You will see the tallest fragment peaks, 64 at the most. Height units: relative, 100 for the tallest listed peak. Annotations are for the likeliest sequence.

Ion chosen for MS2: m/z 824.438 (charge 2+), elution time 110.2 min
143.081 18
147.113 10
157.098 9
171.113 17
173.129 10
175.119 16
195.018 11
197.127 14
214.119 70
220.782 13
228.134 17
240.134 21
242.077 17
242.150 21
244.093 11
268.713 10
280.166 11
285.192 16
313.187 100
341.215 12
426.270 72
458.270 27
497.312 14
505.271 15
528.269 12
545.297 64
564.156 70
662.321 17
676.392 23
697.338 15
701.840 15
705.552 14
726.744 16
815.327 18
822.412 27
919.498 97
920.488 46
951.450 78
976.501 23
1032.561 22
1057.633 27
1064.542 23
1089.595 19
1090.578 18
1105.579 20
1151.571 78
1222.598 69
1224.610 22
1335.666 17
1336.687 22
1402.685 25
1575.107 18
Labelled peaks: {"175.12": "y1", "197.13": "int PV", "214.12": "b2", "244.09": "int EN", "285.19": "a3", "313.19": "b3", "426.27": "b4", "458.27": "y4", "497.31": "b5", "528.27": "y5-NH3", "545.30": "y5", "822.41": "y7", "951.45": "y8", "1064.54": "y9", "1151.57": "y10", "1222.60": "y11", "1335.67": "y12"}
Best candidate: [Carbamyl]-GLVIASLENYSPVSR (99%)
PTMs: carbamylation on the N-terminus
Elemental formula: C72H118N20O24
Calculated monoisotopic mass: 1646.8628 Da
Matched intensity: 48%
Bonds covered: 10 of 14
Protein match: Cytochrome b-c1 complex subunit 2, mitochondrial (UQCRC2, P22695)
Residues: 46-60
Species: Homo sapiens
Neutral mass: 1646.861 Da

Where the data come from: The origin of the sample is Homo sapiens. Conditions of this sample: strain: NB4; material: cells; medium: RPMI-1640; method: label-free nanoLC-MS/MS, Q Exactive, Top10 HCD. Fragmented using HCD.